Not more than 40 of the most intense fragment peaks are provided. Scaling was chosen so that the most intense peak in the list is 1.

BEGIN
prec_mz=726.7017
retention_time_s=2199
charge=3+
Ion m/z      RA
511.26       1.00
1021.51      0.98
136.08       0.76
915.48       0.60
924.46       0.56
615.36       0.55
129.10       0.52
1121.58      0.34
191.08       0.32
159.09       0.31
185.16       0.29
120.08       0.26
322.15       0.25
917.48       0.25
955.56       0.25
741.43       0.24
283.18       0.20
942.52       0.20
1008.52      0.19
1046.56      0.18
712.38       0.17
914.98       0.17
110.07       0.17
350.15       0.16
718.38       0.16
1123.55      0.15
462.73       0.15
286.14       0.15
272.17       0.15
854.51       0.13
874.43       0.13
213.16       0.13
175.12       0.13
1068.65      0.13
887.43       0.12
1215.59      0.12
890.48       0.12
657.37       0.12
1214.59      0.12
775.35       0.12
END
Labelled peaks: 615.36 (y5); 942.52 (y8 +PMV); 914.98 (y15++); 350.15 (b2 +YW); 129.10 (y1-H2O); 322.15 (a2); 283.18 (internal PGK); 136.08 (imm. Y); 159.09 (imm. W)
Peptide candidates:
1. YWDIEMREIPMVPGKWK (0.60)
2. other (0.40)
Neutral mass: 2177.083 Da

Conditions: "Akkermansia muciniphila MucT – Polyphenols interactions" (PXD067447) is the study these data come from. Species: Akkermansia muciniphila ATCC BAA-835. The study examines how the gut bacterium Akkermansia muciniphila MucT adapts at the proteome level to dietary proanthocyanidins, with attention to iron acquisition and xenosiderophore uptake. Cultures were grown in basal medium with cranberry PACs, grape skin PACs, urolithin A or a vehicle control, in triplicate, and harvested after 12 and 21 hours. Conditions of this sample: strain: MucT (ATCC BAA-835); material: cells; medium: basal medium; treatment: vehicle control; time: 21 h. Protein digestion was performed with trypsin. Recorded with HCD fragmentation (instrument: Orbitrap Exploris 480).